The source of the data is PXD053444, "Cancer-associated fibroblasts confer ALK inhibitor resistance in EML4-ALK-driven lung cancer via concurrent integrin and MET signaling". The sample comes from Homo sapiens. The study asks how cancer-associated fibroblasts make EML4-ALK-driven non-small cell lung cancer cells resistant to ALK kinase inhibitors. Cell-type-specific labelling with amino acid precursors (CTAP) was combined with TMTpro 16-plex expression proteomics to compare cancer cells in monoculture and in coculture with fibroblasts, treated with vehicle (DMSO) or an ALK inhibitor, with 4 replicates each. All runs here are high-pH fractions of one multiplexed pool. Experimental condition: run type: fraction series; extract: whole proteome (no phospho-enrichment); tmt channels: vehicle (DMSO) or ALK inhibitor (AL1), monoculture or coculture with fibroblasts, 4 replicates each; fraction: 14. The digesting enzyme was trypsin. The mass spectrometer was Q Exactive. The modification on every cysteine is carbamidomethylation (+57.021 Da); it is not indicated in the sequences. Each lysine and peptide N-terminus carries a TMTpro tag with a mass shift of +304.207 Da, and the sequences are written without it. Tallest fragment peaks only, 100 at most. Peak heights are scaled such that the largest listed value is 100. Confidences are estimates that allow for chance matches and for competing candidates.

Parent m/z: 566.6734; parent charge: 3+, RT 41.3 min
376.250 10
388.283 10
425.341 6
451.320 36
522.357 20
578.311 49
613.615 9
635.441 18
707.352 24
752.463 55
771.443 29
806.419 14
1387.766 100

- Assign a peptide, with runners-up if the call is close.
  ASDEVTRLAK, probability 0.99

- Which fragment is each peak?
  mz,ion
376.250,b1+
451.320,y1+
522.357,y2+
578.311,b3+
635.441,y3+
707.352,b4+
806.419,b5+

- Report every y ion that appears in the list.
  y1, y2 and y3.